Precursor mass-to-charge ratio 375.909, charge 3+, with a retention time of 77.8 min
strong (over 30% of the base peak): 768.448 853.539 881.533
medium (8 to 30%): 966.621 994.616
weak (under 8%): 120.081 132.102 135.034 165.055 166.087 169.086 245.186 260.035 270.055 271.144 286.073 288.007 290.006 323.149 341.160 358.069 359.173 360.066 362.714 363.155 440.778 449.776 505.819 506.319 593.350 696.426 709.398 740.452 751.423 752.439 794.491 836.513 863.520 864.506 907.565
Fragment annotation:
132.102 y1
245.186 y2
593.350 b5-NH3
740.452 a7
751.423 b7-NH3
768.448 b7
853.539 a8
863.520 b8-H2O
864.506 b8-NH3
881.533 b8
966.621 a9
994.616 b9
Peptide call: RPRSLTGILI (probable, 90%)
Modifications: none
Formula: C50H92N16O13
Calculated monoisotopic mass: 1124.7030 Da
Cleavages seen: 3 of 9
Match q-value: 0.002
From protein: Laminin subunit alpha-3 (LAMA3, Q16787)
Residues: 3187-3196
Organism: Homo sapiens
Precursor neutral mass: 1124.705 Da

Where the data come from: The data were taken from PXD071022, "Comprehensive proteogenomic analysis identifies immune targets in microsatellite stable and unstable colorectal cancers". In terms of species, the sample is from Homo sapiens. Experimental condition: material: primary tumor tissue (colon); clinical group: colorectal adenocarcinoma; extract: HLA class I peptides (W6/32 immunoprecipitation). The samples were not digested with a protease. Instrument | Orbitrap Ascend.